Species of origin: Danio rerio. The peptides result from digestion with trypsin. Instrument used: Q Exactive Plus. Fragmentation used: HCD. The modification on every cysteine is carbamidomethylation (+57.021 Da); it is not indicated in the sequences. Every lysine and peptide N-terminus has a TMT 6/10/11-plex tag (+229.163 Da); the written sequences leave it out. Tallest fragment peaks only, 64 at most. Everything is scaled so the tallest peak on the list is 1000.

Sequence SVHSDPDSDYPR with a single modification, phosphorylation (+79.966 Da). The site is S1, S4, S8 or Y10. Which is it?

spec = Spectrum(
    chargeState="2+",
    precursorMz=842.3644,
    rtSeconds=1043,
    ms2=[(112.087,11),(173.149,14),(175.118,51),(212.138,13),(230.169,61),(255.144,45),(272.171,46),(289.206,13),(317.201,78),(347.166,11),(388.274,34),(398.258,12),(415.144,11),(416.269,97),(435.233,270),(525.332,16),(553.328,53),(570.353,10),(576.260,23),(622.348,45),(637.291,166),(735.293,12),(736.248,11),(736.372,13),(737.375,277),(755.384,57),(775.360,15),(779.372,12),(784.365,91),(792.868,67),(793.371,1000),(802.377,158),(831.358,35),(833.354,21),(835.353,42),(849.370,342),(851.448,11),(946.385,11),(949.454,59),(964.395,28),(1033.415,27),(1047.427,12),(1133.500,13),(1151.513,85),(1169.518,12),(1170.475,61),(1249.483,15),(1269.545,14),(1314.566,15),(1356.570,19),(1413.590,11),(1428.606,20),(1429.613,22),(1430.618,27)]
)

Modified at S4: SVHS(+79.97)DPDSDYPR. The fragment evidence, b1 at 317.201, b2 at 416.269 and b3 at 553.328, agrees with S4 but not with S1. Looking at y5 at 637.291, b5 at 835.353 and y7 at 849.370, the match is with S4, not with S8. The assignment to S4 agrees with y3 at 435.233, y5 at 637.291 and y7 at 849.370, while the assignment to Y10 does not.

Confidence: 99%
Fragment matches: 112.087 Imm-R-NH3; 175.118 y1; 230.169 whole tag; 255.144 y2-NH3; 272.171 y2; 289.206 a1; 317.201 b1; 388.274 a2; 398.258 b2-H2O; 415.144 internal-DPDS; 416.269 b2; 435.233 y3; 525.332 a3; 553.328 b3; 576.260 b9-H3PO4++; 622.348 b4-H3PO4; 637.291 y5; 735.293 y6-NH3; 737.375 b5-H3PO4; 793.371 precursor-H3PO4++; 831.358 y7-H2O; 833.354 precursor-H2O++; 835.353 b5; 849.370 y7; 946.385 y8-H2O; 949.454 b7-H3PO4; 964.395 y8; 1033.415 y9-H3PO4; 1047.427 b7; 1151.513 b9-H3PO4; 1170.475 y10-H3PO4; 1249.483 b9; 1269.545 y11-H3PO4; 1314.566 b10-H3PO4